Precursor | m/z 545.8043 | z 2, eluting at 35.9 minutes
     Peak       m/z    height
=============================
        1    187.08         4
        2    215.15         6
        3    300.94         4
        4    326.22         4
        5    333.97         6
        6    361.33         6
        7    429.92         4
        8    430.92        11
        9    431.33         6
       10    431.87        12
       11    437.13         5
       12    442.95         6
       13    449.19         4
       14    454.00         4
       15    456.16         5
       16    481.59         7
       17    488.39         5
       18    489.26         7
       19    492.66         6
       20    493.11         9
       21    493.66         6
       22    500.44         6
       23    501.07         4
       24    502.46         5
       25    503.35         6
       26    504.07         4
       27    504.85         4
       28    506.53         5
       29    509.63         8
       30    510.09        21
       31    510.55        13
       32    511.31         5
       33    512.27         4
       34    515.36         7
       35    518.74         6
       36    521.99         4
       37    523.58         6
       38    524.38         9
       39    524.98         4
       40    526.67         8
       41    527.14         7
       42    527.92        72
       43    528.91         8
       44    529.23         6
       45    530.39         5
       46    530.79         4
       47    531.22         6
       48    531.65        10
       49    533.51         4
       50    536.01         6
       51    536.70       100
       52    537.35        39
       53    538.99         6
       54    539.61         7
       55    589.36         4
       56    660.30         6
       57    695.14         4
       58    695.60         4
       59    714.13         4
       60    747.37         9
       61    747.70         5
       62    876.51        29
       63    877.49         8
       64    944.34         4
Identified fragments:
ion	m/z
y3+ +LTK	361.33
y5+ +EV	589.36
y6+ +A	660.30
y7+ +S	747.37
y8+ +E	876.51
b2+ +LT	215.15
b4+ +ES	430.92
b9+	944.34
b3-H2O+	326.22
a2+	187.08
precursor-H2O++	536.70
y8+ 13C	877.49
Call: LTESAEVLTK
Assignment confidence: 99%
Modifications: none
Chemical formula: C47H83N11O18
Calculated monoisotopic mass: 1089.5918 Da
Precursor error: +2.1 ppm
Backbone bonds with an ion: 6 of 9
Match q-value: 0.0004
Precursor neutral mass: 1089.594 Da
Residues the ladder does not order: L1-T2, E6-V7, L8-T9

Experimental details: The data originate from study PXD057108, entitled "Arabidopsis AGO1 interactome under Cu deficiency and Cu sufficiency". The sample comes from Arabidopsis thaliana. Experimental condition: strain: Col-0; material: seedlings; time: 12 days growth; extract: Strep-Tactin affinity purification of TST-AGO1 complexes. Digestion: trypsin. Spectra from Orbitrap Fusion, fragmentation method CID. MS2 resolution: low (0.5 m/z tolerance).